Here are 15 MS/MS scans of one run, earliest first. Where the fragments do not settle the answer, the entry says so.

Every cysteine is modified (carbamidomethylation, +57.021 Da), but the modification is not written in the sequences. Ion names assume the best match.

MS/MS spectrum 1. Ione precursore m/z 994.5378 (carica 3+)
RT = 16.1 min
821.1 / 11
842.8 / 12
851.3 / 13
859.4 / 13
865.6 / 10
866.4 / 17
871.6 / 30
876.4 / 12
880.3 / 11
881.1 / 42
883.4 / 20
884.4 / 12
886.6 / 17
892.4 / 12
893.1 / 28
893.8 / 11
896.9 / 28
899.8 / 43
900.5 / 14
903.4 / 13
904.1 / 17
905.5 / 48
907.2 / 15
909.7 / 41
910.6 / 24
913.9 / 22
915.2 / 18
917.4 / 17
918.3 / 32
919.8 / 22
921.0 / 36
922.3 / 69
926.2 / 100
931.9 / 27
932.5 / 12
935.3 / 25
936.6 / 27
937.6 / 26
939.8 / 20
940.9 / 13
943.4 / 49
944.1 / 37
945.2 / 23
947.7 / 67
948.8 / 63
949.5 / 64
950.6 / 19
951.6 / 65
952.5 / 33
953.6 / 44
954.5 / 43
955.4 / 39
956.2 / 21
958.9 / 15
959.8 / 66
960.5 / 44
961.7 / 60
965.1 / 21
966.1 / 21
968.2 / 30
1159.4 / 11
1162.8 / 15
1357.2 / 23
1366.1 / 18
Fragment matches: no assignments
Candidates: no peptide assigned

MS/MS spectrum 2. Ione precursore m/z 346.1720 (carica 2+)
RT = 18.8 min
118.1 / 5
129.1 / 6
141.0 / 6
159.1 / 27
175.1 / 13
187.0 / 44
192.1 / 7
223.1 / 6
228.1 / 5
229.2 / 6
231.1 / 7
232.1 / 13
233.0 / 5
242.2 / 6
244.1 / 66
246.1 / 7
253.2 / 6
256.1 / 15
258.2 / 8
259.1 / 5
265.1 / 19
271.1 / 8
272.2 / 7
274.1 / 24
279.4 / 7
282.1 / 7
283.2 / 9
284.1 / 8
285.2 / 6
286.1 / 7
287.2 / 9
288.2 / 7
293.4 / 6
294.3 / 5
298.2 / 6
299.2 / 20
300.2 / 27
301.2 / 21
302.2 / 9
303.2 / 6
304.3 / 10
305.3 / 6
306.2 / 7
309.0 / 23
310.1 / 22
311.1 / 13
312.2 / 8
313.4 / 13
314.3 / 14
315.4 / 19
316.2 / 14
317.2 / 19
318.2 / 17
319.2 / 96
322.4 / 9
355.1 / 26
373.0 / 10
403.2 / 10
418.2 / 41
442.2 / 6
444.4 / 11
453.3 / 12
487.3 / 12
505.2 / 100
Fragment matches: a2 at 159.1, y1 at 175.1, b2 at 187.0, y2 at 232.1, a3 at 246.1, b3-H2O at 256.1, b3 at 274.1, y3 at 319.2, b4-H2O at 355.1, y4 at 418.2, b5-H2O at 442.2, y5-H2O at 487.3, y5 at 505.2
Candidates:
  DASVSGR	95%
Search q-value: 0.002

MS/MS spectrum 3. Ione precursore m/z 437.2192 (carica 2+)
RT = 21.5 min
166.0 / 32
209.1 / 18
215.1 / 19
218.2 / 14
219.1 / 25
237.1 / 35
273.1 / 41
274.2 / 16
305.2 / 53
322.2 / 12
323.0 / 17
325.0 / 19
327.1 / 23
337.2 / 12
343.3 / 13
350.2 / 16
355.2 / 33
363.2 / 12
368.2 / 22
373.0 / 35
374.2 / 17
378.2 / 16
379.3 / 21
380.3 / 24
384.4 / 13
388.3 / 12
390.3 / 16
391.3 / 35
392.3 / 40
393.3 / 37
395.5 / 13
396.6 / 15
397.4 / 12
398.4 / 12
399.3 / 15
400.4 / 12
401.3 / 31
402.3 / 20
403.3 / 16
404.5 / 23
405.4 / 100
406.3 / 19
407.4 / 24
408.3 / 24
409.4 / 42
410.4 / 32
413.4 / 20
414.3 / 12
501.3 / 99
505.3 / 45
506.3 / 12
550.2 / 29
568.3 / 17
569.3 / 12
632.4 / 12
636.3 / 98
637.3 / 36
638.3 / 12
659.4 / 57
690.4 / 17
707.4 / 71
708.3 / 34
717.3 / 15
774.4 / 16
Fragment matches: b2 at 215.1, y2 at 218.2, b4-H2O at 355.2, b4 at 373.0, y5 at 501.3, y7 at 659.4, y8 at 774.4
Candidates:
  VDGTPGEAK	80%
  something unlisted	20%

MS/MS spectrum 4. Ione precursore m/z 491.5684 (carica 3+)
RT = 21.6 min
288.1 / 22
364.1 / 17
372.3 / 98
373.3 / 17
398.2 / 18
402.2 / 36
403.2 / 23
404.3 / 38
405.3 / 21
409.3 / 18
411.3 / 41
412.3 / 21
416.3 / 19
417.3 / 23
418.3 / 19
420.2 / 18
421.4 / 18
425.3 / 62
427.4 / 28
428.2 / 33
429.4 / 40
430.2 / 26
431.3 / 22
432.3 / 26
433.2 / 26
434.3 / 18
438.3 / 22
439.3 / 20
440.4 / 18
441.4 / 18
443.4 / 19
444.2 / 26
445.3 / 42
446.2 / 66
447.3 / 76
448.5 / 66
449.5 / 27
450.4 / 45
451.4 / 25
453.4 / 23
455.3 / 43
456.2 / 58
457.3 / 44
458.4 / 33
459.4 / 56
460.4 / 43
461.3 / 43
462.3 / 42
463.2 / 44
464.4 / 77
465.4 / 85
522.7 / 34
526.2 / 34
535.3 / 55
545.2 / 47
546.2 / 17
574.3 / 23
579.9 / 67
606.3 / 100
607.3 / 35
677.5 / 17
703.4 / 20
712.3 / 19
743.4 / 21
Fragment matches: y6^2 at 372.3, y8^2 at 465.4, y9^2 at 522.7, y4 at 535.3, y10^2 at 579.9, y5 at 606.3, y5 13C at 607.3, y6 at 743.4
Candidates:
  EGKNDSVHACVTR	98%
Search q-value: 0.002; Protein: Glucokinase (TCDM_06590, V5BBU8)

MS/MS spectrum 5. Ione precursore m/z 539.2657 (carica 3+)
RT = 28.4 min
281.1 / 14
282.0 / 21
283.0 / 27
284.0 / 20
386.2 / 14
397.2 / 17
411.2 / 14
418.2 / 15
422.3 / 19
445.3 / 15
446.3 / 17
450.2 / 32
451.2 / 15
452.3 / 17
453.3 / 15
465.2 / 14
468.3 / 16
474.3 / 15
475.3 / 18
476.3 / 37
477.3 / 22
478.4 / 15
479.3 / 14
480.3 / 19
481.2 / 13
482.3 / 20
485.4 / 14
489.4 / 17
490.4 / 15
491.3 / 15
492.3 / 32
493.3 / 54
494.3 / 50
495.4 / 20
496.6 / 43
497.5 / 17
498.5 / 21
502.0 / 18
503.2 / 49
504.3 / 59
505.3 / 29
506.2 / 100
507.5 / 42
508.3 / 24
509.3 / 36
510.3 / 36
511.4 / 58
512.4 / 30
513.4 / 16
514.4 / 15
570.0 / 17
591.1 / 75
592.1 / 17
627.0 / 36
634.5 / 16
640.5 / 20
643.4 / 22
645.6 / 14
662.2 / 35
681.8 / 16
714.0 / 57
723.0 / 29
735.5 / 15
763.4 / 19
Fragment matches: y4 at 386.2, b3-H2O at 418.2, y8^2 at 422.3, y13^3 at 476.3, y11^2 at 591.1, y12^2 at 640.5, y6 at 643.4, y13^2 at 714.0, b13^2 at 735.5
Candidates:
  (+42.01)-M(+15.99)M(+15.99)VHAETVEKAPAK	55%
  something unlisted	45%

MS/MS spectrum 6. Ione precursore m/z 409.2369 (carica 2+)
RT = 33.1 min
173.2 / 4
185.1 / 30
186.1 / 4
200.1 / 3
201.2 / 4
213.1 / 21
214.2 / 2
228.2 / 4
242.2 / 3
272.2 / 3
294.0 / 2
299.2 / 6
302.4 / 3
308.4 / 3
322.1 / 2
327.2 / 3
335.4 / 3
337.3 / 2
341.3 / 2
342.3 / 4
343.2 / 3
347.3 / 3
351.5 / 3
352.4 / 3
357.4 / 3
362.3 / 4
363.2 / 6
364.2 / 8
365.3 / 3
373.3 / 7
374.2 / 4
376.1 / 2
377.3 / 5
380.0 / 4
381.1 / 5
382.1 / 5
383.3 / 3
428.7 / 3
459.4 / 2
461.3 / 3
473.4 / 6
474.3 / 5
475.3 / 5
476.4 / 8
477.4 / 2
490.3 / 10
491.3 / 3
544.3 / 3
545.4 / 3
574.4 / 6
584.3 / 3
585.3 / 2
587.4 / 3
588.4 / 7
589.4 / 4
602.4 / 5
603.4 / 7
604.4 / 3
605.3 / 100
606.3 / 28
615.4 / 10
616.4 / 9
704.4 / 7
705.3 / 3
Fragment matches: a2 at 185.1, b2 at 213.1, b3 at 342.3, y3 at 347.3, y4 at 476.4, y4 13C at 477.4, b5 at 584.3, y5 at 605.3, y5 13C at 606.3, y6 at 704.4, y6 13C at 705.3
Candidates:
  LVEELSK	70%
  something unlisted	30%

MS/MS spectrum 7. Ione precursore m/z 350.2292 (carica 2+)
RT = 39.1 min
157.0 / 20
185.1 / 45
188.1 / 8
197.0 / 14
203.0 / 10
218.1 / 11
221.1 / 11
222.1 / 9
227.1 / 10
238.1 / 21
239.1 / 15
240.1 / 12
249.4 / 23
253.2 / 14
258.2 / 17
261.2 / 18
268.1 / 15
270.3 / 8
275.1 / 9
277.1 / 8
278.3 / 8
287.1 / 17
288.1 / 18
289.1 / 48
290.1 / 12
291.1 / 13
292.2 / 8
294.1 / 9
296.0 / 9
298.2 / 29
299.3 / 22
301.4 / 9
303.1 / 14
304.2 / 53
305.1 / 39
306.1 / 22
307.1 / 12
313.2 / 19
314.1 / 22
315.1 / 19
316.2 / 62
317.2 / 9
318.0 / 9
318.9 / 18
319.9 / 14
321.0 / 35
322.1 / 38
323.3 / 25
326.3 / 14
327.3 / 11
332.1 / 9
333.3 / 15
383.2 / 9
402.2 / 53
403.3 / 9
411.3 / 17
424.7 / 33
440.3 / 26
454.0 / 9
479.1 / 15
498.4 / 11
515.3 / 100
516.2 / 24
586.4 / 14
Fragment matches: y1-H2O or a2 at 157.0, b2 at 185.1, y3 at 289.1, b3 at 298.2, y4 at 402.2, y4 13C at 403.3, b4 at 411.3, y5 at 515.3, y5 13C at 516.2, y6 at 586.4
Candidates:
  IAIIGGR	50%
  something unlisted	50%

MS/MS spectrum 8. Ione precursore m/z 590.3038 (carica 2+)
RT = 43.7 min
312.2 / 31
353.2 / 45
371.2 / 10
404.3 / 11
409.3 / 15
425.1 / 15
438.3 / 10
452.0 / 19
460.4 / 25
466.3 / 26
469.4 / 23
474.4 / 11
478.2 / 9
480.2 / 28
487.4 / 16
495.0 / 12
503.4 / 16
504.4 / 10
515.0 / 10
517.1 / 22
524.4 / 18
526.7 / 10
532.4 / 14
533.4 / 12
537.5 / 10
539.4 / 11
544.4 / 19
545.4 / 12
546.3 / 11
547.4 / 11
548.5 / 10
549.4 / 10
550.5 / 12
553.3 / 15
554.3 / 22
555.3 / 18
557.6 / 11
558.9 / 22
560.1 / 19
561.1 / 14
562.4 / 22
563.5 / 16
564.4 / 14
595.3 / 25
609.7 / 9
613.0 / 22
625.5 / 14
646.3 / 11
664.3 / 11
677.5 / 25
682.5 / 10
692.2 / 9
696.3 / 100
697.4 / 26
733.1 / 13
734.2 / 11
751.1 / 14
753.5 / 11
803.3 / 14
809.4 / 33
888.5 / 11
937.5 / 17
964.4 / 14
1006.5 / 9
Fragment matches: b3-H2O at 353.2, b3 at 371.2, y3 at 409.3, b4-H2O at 466.3, y8^2 at 469.4, y4 at 480.2, y5 at 595.3, y6 at 696.3, y6 13C at 697.4, y7 at 809.4, y8 at 937.5
Candidates:
  EIQITDAYAR	98%
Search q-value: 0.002

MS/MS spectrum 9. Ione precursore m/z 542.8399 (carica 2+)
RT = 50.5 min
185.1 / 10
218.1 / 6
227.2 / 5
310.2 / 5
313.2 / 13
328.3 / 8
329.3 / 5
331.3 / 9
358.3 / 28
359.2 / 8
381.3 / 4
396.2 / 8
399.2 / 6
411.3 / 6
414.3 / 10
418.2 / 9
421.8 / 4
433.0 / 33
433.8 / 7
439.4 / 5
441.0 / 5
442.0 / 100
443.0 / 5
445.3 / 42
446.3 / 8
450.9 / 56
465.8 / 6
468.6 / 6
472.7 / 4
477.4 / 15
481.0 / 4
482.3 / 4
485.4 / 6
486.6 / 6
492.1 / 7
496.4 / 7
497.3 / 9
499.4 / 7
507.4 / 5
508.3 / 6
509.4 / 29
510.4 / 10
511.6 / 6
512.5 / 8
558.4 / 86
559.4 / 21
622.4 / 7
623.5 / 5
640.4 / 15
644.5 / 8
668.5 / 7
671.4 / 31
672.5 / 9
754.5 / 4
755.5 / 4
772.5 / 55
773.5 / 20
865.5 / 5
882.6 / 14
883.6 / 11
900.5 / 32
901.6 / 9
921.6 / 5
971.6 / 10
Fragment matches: b2 at 185.1, y2 at 218.1, b3 at 313.2, y3 at 331.3, a4 at 414.3, y8-H2O^2 at 442.0, y8^2 at 450.9, y9-H2O^2 at 477.4, y7 at 772.5, y7 13C at 773.5, y8 at 900.5, y8 13C at 901.6, b9-NH3 at 921.6, y9 at 971.6
Candidates:
  LAKELQALAK	20%
  LKAELQALAK	15%
  IAKEVLGINK	15%
  LLREIEIAK	5%
  something unlisted	45%

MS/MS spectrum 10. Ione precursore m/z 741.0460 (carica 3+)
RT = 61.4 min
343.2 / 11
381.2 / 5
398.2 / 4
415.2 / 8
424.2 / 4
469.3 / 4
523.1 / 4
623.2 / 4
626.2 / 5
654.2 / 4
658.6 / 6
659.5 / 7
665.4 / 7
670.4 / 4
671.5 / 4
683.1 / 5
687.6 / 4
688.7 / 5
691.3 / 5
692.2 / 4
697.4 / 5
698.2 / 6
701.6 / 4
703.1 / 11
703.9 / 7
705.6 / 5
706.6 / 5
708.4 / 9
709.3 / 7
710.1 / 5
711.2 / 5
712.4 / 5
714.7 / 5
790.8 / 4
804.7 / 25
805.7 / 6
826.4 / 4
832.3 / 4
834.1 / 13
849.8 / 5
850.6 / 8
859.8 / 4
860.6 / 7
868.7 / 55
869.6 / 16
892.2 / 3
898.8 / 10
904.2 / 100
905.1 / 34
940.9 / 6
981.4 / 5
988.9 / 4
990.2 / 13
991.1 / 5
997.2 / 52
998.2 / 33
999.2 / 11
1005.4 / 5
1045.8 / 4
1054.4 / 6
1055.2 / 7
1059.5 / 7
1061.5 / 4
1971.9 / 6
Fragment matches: y9-H2O^3 or y9-NH3^3 at 343.2, b3-NH3 at 398.2, b3 at 415.2, y9^2 at 523.1, y11^2 at 623.2, y12^2 at 658.6, y18^3 or b12^2 at 703.1, y14^2 at 804.7, y15^2 at 868.7, y16^2 at 904.2, y17^2 at 997.2, b9-NH3 at 1061.5
Candidates:
  NNWAQEYATVIDREIVTAK	90%
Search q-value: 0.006; Protein: Uncharacterized protein (TCDM_07495, V5DAE9)

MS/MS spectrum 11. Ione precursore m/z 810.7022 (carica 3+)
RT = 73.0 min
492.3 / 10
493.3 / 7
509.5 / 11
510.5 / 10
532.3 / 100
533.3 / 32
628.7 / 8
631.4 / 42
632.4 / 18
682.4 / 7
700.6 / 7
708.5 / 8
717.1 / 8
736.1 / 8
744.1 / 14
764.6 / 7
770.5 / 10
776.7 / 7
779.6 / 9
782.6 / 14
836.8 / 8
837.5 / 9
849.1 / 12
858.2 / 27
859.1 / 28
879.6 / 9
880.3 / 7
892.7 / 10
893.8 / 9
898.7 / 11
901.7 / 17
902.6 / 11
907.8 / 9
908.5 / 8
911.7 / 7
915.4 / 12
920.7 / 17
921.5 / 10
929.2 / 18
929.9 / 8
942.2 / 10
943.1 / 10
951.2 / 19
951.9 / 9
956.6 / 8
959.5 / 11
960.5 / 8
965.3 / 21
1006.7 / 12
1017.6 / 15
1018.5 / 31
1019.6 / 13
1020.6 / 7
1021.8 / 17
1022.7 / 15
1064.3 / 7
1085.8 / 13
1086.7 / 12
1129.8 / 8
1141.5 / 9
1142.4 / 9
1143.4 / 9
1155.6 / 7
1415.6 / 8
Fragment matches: no assignments
Candidates: not identified

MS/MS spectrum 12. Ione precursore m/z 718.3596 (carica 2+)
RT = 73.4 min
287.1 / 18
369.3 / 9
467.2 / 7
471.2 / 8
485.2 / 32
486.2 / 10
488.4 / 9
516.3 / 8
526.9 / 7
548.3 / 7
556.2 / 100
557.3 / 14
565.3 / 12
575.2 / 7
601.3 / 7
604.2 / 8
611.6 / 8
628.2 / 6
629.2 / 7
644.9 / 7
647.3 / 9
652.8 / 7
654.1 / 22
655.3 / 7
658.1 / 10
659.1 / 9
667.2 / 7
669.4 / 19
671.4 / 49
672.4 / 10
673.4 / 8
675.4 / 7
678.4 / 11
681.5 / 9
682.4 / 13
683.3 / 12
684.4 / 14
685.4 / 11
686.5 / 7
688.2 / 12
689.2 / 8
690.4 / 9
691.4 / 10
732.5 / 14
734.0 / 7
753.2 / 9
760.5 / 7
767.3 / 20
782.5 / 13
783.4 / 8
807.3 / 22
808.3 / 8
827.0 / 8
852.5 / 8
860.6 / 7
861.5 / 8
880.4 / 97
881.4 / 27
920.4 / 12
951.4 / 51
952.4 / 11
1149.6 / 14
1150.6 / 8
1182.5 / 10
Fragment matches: y3 at 287.1, y5-H2O at 467.2, y5 at 485.2, y5 13C at 486.2, y6 at 556.2, y6 13C at 557.3, y7 at 669.4, b6 at 767.3, y8 at 782.5, y8 13C at 783.4, b7 at 880.4, b7 13C at 881.4, b8 at 951.4, b8 13C at 952.4, b10 at 1149.6, b10 13C at 1150.6
Candidates:
  EVFDYLLAPTPGN	90%
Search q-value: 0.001; Protein: Uncharacterized protein (TCDM_10048, V5BD08)

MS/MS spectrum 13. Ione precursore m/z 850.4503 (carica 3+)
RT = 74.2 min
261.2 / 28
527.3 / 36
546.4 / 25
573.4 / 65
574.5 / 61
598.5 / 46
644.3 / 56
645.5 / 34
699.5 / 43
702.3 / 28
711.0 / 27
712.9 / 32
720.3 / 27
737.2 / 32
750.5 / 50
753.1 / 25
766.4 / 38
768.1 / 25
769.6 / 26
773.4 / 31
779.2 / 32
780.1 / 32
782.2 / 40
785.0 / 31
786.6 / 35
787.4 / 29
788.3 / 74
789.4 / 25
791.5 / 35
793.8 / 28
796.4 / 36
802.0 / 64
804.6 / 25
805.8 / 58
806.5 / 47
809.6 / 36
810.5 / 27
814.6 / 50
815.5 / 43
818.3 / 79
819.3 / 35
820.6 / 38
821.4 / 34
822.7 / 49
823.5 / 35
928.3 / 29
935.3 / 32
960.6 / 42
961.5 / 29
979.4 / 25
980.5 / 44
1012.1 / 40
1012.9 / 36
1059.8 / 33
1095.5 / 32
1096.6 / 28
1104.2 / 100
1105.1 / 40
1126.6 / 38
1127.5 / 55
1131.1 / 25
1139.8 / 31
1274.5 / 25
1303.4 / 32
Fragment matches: y5 at 527.3, y6 at 598.5, y7 at 699.5, y13^2 at 702.3, b14^2 at 796.4, b18^2 at 1012.1, b20^2 at 1104.2, b21^2 at 1139.8
Candidates:
  NDKNSFTLNLVQDTIFTAIAAPR	90%
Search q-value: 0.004; Protein: Mitochondrial processing peptidase alpha subunit (TCDM_06891, V5BB16)

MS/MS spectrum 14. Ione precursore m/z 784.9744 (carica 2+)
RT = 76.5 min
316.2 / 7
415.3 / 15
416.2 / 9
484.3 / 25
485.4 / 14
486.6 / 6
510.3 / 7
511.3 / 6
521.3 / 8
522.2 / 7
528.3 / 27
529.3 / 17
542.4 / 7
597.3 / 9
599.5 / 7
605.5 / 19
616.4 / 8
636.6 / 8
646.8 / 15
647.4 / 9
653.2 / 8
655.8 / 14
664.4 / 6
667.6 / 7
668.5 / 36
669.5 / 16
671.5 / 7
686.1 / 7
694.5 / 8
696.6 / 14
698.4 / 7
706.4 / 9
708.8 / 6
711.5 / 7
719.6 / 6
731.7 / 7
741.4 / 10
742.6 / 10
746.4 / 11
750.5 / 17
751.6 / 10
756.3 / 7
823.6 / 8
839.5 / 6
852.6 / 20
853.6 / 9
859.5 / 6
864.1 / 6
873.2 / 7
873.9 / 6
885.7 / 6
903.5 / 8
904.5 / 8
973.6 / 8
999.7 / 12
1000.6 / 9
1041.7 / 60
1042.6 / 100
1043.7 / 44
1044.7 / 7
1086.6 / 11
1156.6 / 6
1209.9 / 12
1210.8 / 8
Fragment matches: b3 at 316.2, b4 at 415.3, y4 at 484.3, b5-H2O at 510.3, y9^2 at 521.3, b5 at 528.3, y5 or a6 at 597.3, b7-H2O at 694.5, y13^2 at 741.4, y7-H2O at 839.5, b8 at 859.5, y9 at 1041.7
Candidates:
  SVEVIPSFLIPVLR	90%
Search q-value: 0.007; Protein: Uncharacterized protein (TCDM_10760, V5BB77)

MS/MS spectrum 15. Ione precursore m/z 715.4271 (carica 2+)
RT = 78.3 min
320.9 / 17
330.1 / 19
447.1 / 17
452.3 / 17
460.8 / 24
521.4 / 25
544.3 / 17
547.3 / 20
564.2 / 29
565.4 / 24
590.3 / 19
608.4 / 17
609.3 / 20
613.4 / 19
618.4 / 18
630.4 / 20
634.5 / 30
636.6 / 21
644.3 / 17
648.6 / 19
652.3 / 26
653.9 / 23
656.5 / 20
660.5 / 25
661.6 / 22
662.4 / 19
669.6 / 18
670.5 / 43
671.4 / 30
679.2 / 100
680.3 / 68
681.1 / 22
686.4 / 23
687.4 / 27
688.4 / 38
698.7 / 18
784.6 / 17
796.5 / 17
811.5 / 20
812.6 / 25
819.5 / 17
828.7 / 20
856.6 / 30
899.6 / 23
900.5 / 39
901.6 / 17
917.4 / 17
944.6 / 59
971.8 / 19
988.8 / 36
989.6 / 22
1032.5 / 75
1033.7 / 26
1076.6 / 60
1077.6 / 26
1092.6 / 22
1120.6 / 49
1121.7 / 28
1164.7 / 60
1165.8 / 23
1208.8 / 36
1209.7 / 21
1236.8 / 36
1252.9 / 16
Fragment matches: no assignments
Candidates: unknown

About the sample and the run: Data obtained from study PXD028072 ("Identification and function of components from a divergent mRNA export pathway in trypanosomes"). The sample derives from Trypanosoma cruzi Dm28c. Sample conditions: strain: Dm28c; genotype: wild type. Digestion enzyme: trypsin. Tandem mass spectra were obtained on LTQ Orbitrap XL ETD. Fragments were measured at unit resolution, so match them within 0.5 m/z.